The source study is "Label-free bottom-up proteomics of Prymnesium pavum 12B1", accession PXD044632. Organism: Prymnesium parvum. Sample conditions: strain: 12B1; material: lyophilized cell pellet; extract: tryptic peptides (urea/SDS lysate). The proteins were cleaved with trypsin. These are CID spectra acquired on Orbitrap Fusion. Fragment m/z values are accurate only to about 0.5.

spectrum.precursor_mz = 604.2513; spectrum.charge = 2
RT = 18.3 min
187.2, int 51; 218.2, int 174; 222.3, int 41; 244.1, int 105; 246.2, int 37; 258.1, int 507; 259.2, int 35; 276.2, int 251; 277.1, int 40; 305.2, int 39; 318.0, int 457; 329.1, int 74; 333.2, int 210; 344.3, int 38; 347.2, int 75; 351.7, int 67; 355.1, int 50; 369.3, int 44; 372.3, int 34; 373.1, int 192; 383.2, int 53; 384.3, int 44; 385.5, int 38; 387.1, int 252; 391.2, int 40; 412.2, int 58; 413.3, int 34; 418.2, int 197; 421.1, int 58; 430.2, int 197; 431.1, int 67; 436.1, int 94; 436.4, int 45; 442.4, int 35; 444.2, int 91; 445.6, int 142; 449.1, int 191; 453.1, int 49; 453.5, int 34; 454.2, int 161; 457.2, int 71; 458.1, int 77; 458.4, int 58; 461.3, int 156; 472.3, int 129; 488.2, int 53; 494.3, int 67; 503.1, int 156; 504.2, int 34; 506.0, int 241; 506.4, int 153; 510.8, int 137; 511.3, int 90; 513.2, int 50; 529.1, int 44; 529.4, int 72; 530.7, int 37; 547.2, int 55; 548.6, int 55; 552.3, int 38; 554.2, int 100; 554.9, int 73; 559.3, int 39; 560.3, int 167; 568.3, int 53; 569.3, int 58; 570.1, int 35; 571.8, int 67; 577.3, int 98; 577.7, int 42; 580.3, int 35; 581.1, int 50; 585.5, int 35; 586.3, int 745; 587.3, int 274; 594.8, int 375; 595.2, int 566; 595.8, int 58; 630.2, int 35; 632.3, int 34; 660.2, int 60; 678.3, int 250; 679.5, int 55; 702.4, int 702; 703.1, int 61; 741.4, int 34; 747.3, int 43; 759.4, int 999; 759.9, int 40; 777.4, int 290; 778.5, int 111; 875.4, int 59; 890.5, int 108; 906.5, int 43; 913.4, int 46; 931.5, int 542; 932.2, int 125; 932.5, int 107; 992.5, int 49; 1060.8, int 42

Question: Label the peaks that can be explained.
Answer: y2 +TR (276.2) | y3 +G (333.2) | y4 +Q (461.3) | y7 +PGS (702.4) | y8 +G (759.4) | y9 +M (890.5) | y10++ +D (503.1) | b3 +SDD (318.0) | b4 +M (449.1) | b5 +G (506.0) | b7 +PG (660.2) | b8 +S (747.3) | b9 +Q (875.4) | y4-NH3 (444.2) | y8-H2O (741.4) | b5-H2O (488.2) | a4 (421.1) | p-H2O++ (595.2)

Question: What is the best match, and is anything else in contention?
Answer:
1. SDDMGPGSQGTR (prob. 0.99)

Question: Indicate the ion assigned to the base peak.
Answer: Peak m/z 759.4 -> y8: the last 8 residues (GPGSQGTR), charge 1+.

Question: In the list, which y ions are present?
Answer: y2, y3, y4, y7, y8, y9 and y10.

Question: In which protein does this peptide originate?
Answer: Glycoside hydrolase family 2 catalytic domain-containing protein (AB1Y20_004957, A0AB34J2T1), residues 176 to 187.